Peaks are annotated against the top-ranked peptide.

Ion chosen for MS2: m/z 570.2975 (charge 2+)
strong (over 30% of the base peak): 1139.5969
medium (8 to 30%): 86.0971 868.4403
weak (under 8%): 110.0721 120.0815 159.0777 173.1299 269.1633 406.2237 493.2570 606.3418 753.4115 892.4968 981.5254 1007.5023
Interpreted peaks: 269.1633 = y2 | 406.2237 = y3 | 493.2570 = y4 | 606.3418 = y5 | 753.4115 = y6 | 868.4403 = y7 | 981.5254 = y8 | 159.0777 = b2 | 1139.5969 = p | 86.0971 = immonium L/I | 110.0721 = immonium H | 120.0815 = immonium F
Peptide: ASIDFLSHHL
Confidence in the match: secure
Theoretical neutral mass: 1138.5771 Da
Precursor mass error: +2.9 ppm
Bond coverage: 7 of 9
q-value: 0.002
Taxon: Homo sapiens

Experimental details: This one is from Homo sapiens. The sample: run type: fraction series; strain: SK-N-MC expressing HLA-A*02:01; material: cells; health: Ewing sarcoma; treatment: untreated; extract: HLA class I peptides (bb7.2 immunoprecipitation); fraction: 6. Peptides analyzed as is, no protease digest. The instrument used was Orbitrap Fusion.